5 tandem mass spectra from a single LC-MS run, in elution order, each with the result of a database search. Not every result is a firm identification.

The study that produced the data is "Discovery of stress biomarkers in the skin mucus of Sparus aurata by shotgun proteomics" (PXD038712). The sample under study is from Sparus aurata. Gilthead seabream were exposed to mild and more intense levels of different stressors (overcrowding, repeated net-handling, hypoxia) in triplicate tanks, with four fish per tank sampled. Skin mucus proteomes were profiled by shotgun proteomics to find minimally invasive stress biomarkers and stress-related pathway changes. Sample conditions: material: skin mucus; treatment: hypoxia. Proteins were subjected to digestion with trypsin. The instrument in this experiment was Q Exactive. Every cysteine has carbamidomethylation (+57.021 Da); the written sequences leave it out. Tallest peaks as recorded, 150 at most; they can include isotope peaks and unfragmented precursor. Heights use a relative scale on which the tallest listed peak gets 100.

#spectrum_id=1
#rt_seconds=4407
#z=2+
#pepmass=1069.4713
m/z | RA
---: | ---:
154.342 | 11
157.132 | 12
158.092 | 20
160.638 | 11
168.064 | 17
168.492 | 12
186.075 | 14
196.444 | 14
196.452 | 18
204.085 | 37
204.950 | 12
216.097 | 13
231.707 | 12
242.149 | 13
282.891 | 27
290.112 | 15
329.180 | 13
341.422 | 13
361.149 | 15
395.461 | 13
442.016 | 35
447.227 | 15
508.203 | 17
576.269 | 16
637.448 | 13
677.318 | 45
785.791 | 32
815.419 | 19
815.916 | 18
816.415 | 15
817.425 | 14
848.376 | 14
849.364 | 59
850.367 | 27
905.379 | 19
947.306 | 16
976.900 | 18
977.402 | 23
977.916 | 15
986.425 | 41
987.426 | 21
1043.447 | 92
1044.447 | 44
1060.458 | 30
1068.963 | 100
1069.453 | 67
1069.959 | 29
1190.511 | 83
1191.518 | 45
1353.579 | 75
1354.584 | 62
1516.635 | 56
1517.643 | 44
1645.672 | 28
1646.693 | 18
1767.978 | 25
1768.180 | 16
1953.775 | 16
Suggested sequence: IAGSYEYYFGHGDTEQSGR isolated at M+1, probability 99%
What each peak is: 157.132 -> a2; 158.092 -> y1-NH3; 216.097 -> internal QS; 242.149 -> b3; 329.180 -> b4; 447.227 -> y4; 576.269 -> y5; 677.318 -> y6; 849.364 -> y8; 850.367 -> y8 iso1; 976.900 -> y17^2+; 977.402 -> y17^2+ iso1; 986.425 -> y9; 987.426 -> y9 iso1; 1043.447 -> y10; 1044.447 -> y10 iso1; 1060.458 -> precursor-NH3^2+; 1068.963 -> precursor^2+; 1190.511 -> y11; 1191.518 -> y11 iso1; 1353.579 -> y12; 1354.584 -> y12 iso1; 1516.635 -> y13; 1517.643 -> y13 iso1; 1645.672 -> y14

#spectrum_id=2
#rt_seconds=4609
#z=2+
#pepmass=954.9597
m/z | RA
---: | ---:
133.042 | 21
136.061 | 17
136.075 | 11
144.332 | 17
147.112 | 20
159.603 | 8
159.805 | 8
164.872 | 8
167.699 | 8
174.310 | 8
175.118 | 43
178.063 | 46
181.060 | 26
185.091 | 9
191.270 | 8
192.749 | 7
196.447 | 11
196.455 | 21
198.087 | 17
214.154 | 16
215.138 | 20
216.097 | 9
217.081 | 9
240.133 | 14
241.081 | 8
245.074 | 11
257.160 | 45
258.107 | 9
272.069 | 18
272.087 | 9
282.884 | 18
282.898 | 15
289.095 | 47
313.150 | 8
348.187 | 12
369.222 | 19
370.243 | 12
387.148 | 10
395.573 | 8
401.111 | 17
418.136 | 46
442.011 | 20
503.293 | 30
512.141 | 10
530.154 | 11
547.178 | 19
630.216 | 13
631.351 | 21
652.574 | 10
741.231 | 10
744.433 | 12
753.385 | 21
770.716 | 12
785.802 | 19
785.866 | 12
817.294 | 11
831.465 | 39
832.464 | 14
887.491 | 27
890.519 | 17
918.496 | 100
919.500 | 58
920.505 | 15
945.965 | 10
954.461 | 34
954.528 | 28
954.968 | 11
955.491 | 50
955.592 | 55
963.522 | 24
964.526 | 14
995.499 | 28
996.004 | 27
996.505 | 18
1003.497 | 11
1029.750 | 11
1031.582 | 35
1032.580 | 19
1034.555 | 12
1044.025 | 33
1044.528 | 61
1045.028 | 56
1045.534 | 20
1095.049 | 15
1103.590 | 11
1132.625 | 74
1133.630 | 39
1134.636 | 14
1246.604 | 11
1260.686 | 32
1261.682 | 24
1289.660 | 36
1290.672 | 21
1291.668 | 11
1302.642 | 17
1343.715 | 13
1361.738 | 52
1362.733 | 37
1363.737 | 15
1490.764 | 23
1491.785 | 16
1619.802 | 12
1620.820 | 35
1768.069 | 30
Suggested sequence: CQEETQTISSLQSQIR isolated at M+1, probability 99%
What each peak is: 133.042 -> a1; 175.118 -> y1; 198.087 -> internal QS-H2O; 215.138 -> internal TI; 216.097 -> internal QS; 258.107 -> internal QE; 272.069 -> b2-NH3; 289.095 -> b2; 387.148 -> internal QEE; 401.111 -> b3-NH3; 418.136 -> b3; 503.293 -> y4; 530.154 -> b4-NH3; 547.178 -> b4; 630.216 -> b5-H2O; 631.351 -> y5; 744.433 -> y6; 831.465 -> y7; 832.464 -> y7 iso1; 918.496 -> y8; 919.500 -> y8 iso1; 920.505 -> y8 iso2; 954.461 -> precursor^2+; 954.968 -> precursor^2+ iso1; 1031.582 -> y9; 1032.580 -> y9 iso1; 1132.625 -> y10; 1133.630 -> y10 iso1; 1134.636 -> y10 iso2; 1260.686 -> y11; 1261.682 -> y11 iso1; 1343.715 -> y12-H2O; 1361.738 -> y12; 1362.733 -> y12 iso1; 1363.737 -> y12 iso2; 1490.764 -> y13; 1619.802 -> y14

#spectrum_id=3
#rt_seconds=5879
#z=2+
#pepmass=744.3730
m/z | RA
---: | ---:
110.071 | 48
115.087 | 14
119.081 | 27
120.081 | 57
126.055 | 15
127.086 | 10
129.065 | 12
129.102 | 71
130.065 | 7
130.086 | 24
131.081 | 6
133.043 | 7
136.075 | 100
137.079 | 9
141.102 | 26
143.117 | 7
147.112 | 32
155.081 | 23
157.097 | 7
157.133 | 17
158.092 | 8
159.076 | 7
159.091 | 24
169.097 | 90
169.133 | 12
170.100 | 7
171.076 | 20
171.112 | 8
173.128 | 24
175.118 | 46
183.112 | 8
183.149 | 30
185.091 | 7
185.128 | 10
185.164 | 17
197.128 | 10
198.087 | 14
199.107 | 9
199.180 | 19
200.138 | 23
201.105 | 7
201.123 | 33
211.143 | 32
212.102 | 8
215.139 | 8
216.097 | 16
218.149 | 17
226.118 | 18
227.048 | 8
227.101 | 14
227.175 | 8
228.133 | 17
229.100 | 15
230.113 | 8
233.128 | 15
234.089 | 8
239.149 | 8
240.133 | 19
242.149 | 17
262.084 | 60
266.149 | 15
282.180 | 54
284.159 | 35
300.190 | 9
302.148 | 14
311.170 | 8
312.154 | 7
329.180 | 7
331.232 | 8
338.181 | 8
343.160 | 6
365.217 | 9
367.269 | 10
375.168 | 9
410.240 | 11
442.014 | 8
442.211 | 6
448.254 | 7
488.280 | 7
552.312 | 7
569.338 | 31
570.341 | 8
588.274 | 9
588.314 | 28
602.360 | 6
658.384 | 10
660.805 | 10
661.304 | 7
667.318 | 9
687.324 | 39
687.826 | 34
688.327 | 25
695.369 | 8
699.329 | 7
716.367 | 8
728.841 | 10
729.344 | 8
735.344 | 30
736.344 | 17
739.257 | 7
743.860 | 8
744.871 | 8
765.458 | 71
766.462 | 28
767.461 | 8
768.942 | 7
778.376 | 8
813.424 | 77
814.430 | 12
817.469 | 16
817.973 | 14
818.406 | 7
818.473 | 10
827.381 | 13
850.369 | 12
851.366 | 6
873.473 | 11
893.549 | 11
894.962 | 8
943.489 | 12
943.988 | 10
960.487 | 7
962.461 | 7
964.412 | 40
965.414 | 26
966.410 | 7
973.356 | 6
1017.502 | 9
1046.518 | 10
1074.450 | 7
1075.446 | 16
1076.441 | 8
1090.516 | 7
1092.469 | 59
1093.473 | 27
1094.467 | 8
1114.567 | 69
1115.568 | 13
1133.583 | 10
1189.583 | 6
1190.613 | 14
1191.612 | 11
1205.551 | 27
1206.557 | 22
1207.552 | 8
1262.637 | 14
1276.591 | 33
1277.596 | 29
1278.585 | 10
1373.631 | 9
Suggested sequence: IPAIQNDFSYYR isolated at M+1, probability 99%
What each peak is: 120.081 -> imm. F; 136.075 -> imm. Y; 137.079 -> imm. Y iso1; 158.092 -> y1-NH3; 175.118 -> y1; 183.149 -> a2; 211.143 -> b2; 282.180 -> b3; 338.181 -> y2; 410.240 -> internal PAIQ; 588.274 -> y4; 687.324 -> y11^2+; 687.826 -> y11^2+ iso1; 688.327 -> y11^2+ iso2; 735.344 -> y5; 736.344 -> y5 iso1; 850.369 -> y6; 851.366 -> y6 iso1; 964.412 -> y7; 965.414 -> y7 iso1; 966.410 -> y7 iso2; 1074.450 -> y8-H2O; 1075.446 -> y8-NH3; 1076.441 -> y8-NH3 iso1; 1092.469 -> y8; 1093.473 -> y8 iso1; 1094.467 -> y8 iso2; 1205.551 -> y9; 1206.557 -> y9 iso1; 1207.552 -> y9 iso2; 1276.591 -> y10; 1277.596 -> y10 iso1; 1373.631 -> y11

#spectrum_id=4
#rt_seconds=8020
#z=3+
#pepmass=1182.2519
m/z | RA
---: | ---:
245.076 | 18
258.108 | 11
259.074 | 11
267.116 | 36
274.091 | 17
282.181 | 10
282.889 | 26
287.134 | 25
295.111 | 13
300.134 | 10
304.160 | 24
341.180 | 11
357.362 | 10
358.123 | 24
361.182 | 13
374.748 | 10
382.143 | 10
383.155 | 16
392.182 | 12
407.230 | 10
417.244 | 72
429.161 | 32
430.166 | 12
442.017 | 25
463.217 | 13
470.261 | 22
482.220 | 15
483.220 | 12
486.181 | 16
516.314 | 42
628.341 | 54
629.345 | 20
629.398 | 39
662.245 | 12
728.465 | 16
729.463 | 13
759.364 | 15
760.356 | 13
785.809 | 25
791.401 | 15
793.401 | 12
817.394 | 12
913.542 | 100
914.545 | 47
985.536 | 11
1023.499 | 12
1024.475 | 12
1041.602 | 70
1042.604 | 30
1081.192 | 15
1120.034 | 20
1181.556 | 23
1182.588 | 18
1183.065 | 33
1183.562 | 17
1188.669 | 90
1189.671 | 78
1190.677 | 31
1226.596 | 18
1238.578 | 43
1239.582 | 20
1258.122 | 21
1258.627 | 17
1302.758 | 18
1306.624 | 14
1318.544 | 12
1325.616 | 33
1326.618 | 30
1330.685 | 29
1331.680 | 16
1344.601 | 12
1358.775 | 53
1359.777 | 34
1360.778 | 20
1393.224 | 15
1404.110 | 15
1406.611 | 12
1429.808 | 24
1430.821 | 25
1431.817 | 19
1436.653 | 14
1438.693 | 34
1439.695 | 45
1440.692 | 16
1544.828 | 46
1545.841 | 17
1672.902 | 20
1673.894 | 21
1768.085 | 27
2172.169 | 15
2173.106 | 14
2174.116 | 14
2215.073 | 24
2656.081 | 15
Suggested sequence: YMSNTYEQLNKPDSTVQDAGLFQGQVLVIER isolated at M+1, probability 50%; YMSNTYEQLN[+0.9840]KPDSTVQDAGLFQGQVLVIER, probability 30%; YMSNTYEQ[+0.9840]LNKPDSTVQDAGLFQGQVLVIER, probability 10%; YMSN[+0.9840]TYEQLNKPDSTVQDAGLFQGQVLVIER, probability 5%
What each peak is for the first candidate: 258.108 -> internal EQ; 267.116 -> a2; 287.134 -> y2-NH3; 295.111 -> b2; 304.160 -> y2; 341.180 -> internal KPD; 382.143 -> b3; 417.244 -> y3; 516.314 -> y4; 629.398 -> y5; 728.465 -> y6; 729.463 -> y6 iso1; 913.542 -> y8; 914.545 -> y8 iso1; 1041.602 -> y9; 1042.604 -> y9 iso1; 1188.669 -> y10; 1189.671 -> y10 iso1; 1190.677 -> y10 iso2; 1344.601 -> b24^2+; 1358.775 -> y12; 1359.777 -> y12 iso1; 1360.778 -> y12 iso2; 1429.808 -> y13; 1430.821 -> y13 iso1; 1431.817 -> y13 iso2; 1544.828 -> y14; 1545.841 -> y14 iso1; 1672.902 -> y15; 1673.894 -> y15 iso1

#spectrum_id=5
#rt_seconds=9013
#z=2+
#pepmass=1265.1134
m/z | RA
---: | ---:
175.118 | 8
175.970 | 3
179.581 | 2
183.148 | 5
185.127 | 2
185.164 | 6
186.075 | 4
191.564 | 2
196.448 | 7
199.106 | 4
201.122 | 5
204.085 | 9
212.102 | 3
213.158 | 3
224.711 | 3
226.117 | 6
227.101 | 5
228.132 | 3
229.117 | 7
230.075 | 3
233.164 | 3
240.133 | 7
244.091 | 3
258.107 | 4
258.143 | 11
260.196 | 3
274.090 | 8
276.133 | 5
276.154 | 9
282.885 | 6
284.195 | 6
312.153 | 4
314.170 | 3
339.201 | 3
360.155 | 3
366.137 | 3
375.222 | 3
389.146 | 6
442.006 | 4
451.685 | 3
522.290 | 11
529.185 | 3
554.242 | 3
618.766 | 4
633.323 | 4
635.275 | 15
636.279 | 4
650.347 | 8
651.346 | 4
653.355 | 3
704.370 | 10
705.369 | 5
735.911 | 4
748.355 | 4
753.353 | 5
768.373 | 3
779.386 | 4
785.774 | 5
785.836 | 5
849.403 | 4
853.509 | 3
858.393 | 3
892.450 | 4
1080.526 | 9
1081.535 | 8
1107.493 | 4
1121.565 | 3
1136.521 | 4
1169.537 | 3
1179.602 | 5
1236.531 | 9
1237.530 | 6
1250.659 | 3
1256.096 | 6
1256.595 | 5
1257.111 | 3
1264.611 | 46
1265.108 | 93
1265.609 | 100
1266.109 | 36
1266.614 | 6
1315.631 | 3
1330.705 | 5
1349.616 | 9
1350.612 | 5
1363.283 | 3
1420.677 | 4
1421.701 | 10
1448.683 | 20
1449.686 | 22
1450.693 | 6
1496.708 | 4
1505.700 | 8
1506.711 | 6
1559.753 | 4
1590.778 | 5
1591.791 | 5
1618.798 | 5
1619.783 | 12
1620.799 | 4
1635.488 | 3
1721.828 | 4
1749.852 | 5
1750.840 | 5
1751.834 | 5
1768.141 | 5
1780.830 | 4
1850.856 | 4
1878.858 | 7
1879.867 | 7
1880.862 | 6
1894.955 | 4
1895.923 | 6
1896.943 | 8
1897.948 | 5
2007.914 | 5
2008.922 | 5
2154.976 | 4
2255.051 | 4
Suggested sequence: FRSEDITEEELVGLMEQFVEK isolated at M+1, probability 99%
What each peak is: 258.143 -> y2-H2O; 276.154 -> y2; 375.222 -> y3; 389.146 -> internal MEQ; 522.290 -> y4; 618.766 -> b10^2+; 633.323 -> y5-NH3; 635.275 -> b5; 636.279 -> b5 iso1; 650.347 -> y5; 651.346 -> y5 iso1; 748.355 -> b6; 753.353 -> b13^2+; 779.386 -> y6; 849.403 -> b7; 1080.526 -> y9; 1081.535 -> y9 iso1; 1107.493 -> b9; 1179.602 -> y10; 1236.531 -> b10; 1237.530 -> b10 iso1; 1256.096 -> precursor-NH3^2+; 1256.595 -> precursor-NH3^2+ iso1; 1264.611 -> precursor^2+; 1265.108 -> precursor^2+ iso1; 1265.609 -> precursor^2+ iso2; 1266.109 -> precursor^2+ iso3; 1349.616 -> b11; 1350.612 -> b11 iso1; 1448.683 -> b12; 1449.686 -> b12 iso1; 1450.693 -> b12 iso2; 1505.700 -> b13; 1506.711 -> b13 iso1; 1618.798 -> b14; 1721.828 -> a15; 1749.852 -> b15; 1780.830 -> y15; 1878.858 -> b16; 1879.867 -> b16 iso1; 1880.862 -> b16 iso2